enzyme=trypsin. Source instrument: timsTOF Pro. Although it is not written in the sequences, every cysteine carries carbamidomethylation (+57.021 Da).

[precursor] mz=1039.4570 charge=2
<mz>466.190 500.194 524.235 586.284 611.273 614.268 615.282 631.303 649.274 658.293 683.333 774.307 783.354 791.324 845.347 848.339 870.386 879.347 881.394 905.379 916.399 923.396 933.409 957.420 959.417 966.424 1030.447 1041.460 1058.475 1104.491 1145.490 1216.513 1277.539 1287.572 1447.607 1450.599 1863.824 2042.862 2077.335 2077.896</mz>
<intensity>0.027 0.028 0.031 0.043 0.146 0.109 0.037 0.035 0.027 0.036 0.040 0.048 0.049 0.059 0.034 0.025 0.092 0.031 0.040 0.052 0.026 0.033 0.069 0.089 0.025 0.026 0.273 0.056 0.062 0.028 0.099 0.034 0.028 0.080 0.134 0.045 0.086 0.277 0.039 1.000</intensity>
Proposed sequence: QSTSNICAASTSSTASFDSR
Probability: 90%
Mods: only the fixed ones
Formula: C81H132N26O36S
Share of listed intensity explained: 77%
Cleavages seen: 11 of 19
Protein: Fibroin 2C (A0A8K1W3I9)
Location: 433-452
Observed mass: 2076.899 Da
Residues whose order the peaks leave open: Q1-T3, S4-I6, T14-A15, F17-R20
Ion assignments:
524.24: y4+
611.27: y5+
614.27: b6-NH3+
631.30: b6+
774.31: b7-NH3+
783.35: y7+
791.32: b7+
845.35: b8-NH3+
870.39: y8+
881.39: y17++
916.40: b9-NH3+
923.40: y18-NH3++
933.41: b9+
957.42: y9+
966.42: y19-H2O++
1030.45: precursor-H2O++
1041.46: y10-NH3+
1058.48: y10+
1145.49: y11+
1216.51: y12+
1277.54: b13-H2O+
1287.57: y13+
1447.61: y14+
1450.60: b15-NH3+
2077.90: precursor+